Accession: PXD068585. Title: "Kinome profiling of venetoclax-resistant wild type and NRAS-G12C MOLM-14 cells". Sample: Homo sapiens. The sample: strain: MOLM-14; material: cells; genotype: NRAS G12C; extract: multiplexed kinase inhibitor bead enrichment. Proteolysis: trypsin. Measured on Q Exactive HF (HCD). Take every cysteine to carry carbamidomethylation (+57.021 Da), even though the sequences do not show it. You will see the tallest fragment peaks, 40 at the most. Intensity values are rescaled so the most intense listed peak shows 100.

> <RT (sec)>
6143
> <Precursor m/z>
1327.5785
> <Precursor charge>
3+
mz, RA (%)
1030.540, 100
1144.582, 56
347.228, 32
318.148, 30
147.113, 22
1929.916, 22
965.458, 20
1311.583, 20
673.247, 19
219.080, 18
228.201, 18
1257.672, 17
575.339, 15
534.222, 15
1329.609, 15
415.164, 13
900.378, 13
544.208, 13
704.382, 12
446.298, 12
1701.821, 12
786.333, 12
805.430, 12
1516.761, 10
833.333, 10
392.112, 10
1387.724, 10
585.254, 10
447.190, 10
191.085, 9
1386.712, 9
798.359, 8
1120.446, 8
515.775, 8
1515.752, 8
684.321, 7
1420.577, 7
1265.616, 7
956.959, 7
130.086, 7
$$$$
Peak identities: 147.113 y1; 347.228 y3; 446.298 y4; 575.339 y5; 704.382 y6; 805.430 y7; 1030.540 y9; 515.775 y9(2+); 1144.582 y10; 1257.672 y11; 1386.712 y12; 1515.752 y13; 1701.821 y15; 1929.916 y17; 965.458 y17(2+); 219.080 b2; 318.148 b3; 447.190 b4; 534.222 b5; 833.333 b8; 1120.446 b11; 130.086 y1-NH3; 191.085 a2; 392.112 M(+15.99)DE internal; 415.164 EPMG internal; 544.208 PMGEE internal; 585.254 PQTEE internal; 673.247 PMGEEE internal; 684.321 PQTEEV internal; 1387.724 y12 isotope; 1516.761 y13 isotope
What it could be:
1. M(+15.99)AVESPSDSAENGQQIM(+15.99)DEPMGEEEINPQTEEVSIK (almost certain)
Modifications: oxidation on M1 and oxidation on M17
Elemental formula: C161H258N42O69S3
Theoretical neutral mass: 3979.7133 Da
Matched intensity: 84%
Backbone bonds with an ion: 19 of 35
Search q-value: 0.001
Taxon: Homo sapiens
Order not fixed by the main ion series: M1-A2, P6-D8, S9-E11, N12-E19, P20-M21, G22-E23, P28-Q29, S34-I35